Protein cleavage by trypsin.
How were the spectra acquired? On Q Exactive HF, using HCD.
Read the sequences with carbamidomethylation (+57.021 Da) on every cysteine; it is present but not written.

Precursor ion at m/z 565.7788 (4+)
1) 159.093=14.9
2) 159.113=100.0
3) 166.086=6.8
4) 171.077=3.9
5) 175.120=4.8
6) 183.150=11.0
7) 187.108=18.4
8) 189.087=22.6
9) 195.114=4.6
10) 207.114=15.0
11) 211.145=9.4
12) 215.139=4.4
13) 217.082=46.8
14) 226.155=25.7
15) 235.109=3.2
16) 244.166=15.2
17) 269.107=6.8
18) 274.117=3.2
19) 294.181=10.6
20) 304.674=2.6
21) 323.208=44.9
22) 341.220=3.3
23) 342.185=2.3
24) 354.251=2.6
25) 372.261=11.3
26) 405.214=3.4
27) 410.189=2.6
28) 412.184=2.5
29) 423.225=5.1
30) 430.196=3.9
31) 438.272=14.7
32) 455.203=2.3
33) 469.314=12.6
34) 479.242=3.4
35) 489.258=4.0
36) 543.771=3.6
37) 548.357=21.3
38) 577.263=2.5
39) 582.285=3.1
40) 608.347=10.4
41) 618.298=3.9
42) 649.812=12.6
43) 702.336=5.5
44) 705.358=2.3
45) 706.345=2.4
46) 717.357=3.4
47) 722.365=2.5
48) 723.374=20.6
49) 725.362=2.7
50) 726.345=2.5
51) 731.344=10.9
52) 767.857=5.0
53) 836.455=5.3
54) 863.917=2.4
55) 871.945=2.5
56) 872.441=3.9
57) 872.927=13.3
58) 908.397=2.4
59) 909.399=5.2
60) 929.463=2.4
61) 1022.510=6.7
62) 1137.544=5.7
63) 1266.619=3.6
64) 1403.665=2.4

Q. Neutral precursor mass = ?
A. Take the m/z, subtract 1.00728, multiply what remains by 4, and you get 2259.086 Da.

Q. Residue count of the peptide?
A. Residue count: 19.

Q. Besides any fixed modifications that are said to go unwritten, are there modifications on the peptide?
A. Yes, namely deamidation on Q10 and deamidation on N14.

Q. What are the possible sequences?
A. SVSELPIMHQ(+0.98)DWLN(+0.98)GKEFK, confident

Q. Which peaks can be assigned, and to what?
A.
  159.093 Imm-W
  159.113 a2
  187.108 b2
  294.181 y2
  304.674 y5²⁺
  342.185 int(PIM)
  405.214 y3-H2O
  423.225 y3
  430.196 int(N(+0.98)GKE)
  479.242 int(PIMH)
  582.285 y14³⁺
  608.347 y5
  702.336 y11²⁺
  705.358 y6-H2O
  706.345 y6-NH3
  723.374 y6
  767.857 y12²⁺
  836.455 y7
  863.917 y14-H2O²⁺
  872.927 y14²⁺
  929.463 y15²⁺
  1266.619 y10
  1403.665 y11

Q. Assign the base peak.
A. For m/z 159.113, the assignment is a2: the first 2 residues (SV), charge 1+, minus CO.

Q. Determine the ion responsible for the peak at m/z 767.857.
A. The ion y12²⁺ gives the peak at m/z 767.857; it corresponds to the last 12 residues (MHQDWLNGKEFK), charge 2+.